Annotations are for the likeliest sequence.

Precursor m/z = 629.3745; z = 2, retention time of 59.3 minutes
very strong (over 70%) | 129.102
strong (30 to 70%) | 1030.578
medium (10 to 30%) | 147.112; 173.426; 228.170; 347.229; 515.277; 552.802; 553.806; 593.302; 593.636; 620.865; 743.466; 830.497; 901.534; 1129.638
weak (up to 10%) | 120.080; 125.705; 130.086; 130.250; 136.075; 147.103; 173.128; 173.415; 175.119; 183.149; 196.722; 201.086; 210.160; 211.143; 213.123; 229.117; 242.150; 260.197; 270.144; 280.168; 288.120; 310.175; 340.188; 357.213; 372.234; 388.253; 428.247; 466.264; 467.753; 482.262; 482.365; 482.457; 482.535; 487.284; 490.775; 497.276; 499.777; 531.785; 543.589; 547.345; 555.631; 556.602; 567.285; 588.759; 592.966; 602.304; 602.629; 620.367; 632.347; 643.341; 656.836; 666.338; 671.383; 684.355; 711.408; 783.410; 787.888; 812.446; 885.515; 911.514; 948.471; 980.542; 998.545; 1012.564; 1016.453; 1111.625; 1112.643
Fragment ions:
- y1, 147.112
- y2, 260.197
- y3, 347.229
- y5, 547.345
- y7, 743.466
- y7(2+), 372.234
- y8, 830.497
- y9, 901.534
- y10, 1030.578
- y11, 1129.638
- b2, 228.170
- b3, 357.213
- b4, 428.247
- b5, 515.277
- b7, 711.408
- b8, 812.446
- b9, 911.514
- b10, 998.545
- b10(2+), 499.777
- b11, 1111.625
- y1-H2O, 129.102
- y1-NH3, 130.086
- y10-H2O, 1012.564
- b2-H2O, 210.160
- b2-NH3, 211.143
- b3-NH3, 340.188
- b5-H2O, 497.276
- b10-H2O, 980.542
- b10-H2O(2+), 490.775
- a5, 487.284
- prec-H2O(2+), 620.367
- prec-NH3(2+), 620.865
- internal EA, 201.086
- internal VE, 229.117
- internal EAS, 288.120
Match: KVEASPVTVSIK
Confidence: 0.99
Elemental formula: C56H100N14O18
Error: +0.4 ppm
Share of listed intensity explained: 67%
Bonds covered: 10 of 11
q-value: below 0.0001
Protein: Large ribosomal subunit protein bL9 (rplI, C0CUJ5)
Location: 71-82
Neutral mass: 1256.734 Da
Stretches of unproven order: P6-V7

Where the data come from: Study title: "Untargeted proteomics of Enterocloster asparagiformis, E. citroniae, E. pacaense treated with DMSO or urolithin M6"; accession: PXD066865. Sample details: material: cell lysate; treatment: vehicle (DMSO); time: 4 h. Proteins were cut into peptides with trypsin. For these measurements the instrument was Orbitrap Fusion.